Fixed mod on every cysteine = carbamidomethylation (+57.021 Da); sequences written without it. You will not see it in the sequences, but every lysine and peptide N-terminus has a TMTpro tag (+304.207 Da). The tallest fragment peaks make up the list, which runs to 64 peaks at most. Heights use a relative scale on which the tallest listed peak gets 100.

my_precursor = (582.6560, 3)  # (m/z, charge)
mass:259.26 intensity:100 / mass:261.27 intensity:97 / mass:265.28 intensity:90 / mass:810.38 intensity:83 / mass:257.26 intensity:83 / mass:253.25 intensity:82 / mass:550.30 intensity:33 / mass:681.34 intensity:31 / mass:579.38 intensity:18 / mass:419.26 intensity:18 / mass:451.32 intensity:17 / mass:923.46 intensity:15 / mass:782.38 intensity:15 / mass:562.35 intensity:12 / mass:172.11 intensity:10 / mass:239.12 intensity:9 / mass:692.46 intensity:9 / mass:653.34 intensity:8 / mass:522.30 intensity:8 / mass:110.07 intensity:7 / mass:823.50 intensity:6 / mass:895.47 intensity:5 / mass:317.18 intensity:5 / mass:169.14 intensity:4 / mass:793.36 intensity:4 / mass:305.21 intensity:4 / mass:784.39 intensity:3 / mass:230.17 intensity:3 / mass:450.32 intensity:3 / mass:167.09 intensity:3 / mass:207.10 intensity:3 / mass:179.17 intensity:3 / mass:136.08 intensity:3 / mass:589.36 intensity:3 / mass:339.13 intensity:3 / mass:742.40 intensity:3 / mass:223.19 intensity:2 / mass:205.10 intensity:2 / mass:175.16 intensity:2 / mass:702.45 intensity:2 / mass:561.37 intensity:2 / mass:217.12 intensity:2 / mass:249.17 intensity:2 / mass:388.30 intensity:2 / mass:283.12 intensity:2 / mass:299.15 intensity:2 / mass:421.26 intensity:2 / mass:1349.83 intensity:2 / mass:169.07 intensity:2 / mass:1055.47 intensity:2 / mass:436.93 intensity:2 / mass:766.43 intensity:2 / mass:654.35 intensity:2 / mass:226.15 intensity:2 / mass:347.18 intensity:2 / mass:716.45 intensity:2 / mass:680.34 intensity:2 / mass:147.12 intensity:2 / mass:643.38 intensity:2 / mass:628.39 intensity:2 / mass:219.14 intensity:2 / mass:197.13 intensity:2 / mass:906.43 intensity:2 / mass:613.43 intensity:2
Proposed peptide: NMMEIMIQK
Estimated confidence: 0.99
Error: -4.2 ppm; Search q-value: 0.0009; Order not shown by the fragments: none
Peak assignments:
| m/z | ion |
|---|---|
| 305.21 | whole tag |
| 419.26 | b1+ |
| 451.32 | y1+ |
| 522.30 | a2+ |
| 550.30 | b2+ |
| 562.35 | y2-NH3+ |
| 579.38 | y2+ |
| 653.34 | a3+ |
| 681.34 | b3+ |
| 692.46 | y3+ |
| 782.38 | a4+ |
| 793.36 | b4-NH3+ |
| 810.38 | b4+ |
| 823.50 | y4+ |
| 906.43 | b5-NH3+ |
| 923.46 | b5+ |

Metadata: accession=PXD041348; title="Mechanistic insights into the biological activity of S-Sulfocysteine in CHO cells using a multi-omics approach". Species sampled: Cricetulus griseus. Digestion was done with trypsin. Analysis was carried out on timsTOF Pro.